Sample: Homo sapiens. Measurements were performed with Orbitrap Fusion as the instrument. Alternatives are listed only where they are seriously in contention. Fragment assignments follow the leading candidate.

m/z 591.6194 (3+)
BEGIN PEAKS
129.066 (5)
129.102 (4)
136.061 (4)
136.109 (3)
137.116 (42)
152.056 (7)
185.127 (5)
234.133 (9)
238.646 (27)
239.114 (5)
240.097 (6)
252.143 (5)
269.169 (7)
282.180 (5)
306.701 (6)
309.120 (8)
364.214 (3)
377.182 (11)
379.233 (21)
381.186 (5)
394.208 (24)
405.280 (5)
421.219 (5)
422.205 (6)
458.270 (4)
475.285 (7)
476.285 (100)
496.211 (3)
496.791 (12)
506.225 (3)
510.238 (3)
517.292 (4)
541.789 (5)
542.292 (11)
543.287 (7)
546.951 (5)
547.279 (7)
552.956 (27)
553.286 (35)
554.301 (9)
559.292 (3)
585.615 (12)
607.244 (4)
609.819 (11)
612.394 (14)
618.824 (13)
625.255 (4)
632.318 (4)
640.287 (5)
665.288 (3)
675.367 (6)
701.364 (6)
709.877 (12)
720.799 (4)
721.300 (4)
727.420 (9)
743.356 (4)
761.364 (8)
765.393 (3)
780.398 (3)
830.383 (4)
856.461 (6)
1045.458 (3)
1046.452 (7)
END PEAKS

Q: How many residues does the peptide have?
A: Length: 14 residues.

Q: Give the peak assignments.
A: y1 +R(+10) (185.127) | y2 +P (282.180) | y3 +P (379.233) | y4 +P (476.285) | y4^2 (238.646) | y5 +K(+8) (612.394) | y5^2 (306.701) | y6 +D (727.420) | y6^2 (364.214) | y7 +E (856.461) | y8^2 +K(+8) (496.791) | y9^2 +D (554.301) | y10^2 +E (618.824) | y11^2 +I (675.367) | y4-18 (458.270) | y10-18^2 (609.819) | y12-98^2 (709.877) | b2-18 (239.114) | b2-17 (240.097) | p-18^3 (585.615) | DK(+8) internal (252.143) | EDK(+8) internal (381.186) | DK(+8)ED internal (496.211) | K(+8)EDK(+8) internal (517.292)

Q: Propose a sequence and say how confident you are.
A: QQS(ph)IEDK(+8)EDK(+8)PPPR(+10)
Match probability: 99%

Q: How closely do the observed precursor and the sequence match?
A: Theory gives m/z 591.6190; the error is then +0.7 ppm.

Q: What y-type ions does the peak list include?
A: y1, y2, y3, y4, y5, y6, y7, y8, y9, y10 and y11.

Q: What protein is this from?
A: Protein PRRC2B (PRRC2B, Q5JSZ5), residues 478 to 491.

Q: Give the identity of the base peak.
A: m/z 476.285 is due to y4, that is, the last 4 residues (PPPR), charge 1+.